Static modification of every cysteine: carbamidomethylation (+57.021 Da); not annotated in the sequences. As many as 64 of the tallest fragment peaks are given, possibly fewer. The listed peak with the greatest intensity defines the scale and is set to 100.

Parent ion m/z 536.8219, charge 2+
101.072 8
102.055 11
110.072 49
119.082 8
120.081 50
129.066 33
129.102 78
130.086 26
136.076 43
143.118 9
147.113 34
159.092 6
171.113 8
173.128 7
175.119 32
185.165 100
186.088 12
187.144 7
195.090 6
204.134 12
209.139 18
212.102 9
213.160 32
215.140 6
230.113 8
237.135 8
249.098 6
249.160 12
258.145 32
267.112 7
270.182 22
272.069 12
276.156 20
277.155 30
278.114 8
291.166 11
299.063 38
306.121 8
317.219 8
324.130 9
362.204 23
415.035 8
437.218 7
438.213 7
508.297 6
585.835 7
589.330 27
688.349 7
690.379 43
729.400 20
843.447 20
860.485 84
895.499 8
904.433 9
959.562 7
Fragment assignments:
185.165 → a2
860.485 → y10
129.102 → y1-18
690.379 → y8
147.113 → y1
213.160 → b2
258.145 → y6-17^2
589.330 → y7
130.086 → y1-17
362.204 → y4
270.182 → b3
204.134 → y2
291.166 → y3
143.118 → internal-GL-28
171.113 → internal-GL
187.144 → internal-LT-28
959.562 → y11
215.140 → internal-LT
Peptide: LVGLTGGIASGK (low); else IVGLTGGIASGK (low)
These differ only by I and L, which have the same mass.
Observed mass: 1071.629 Da

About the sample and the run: Digestion of the proteins employed trypsin. MS/MS acquired on Q Exactive.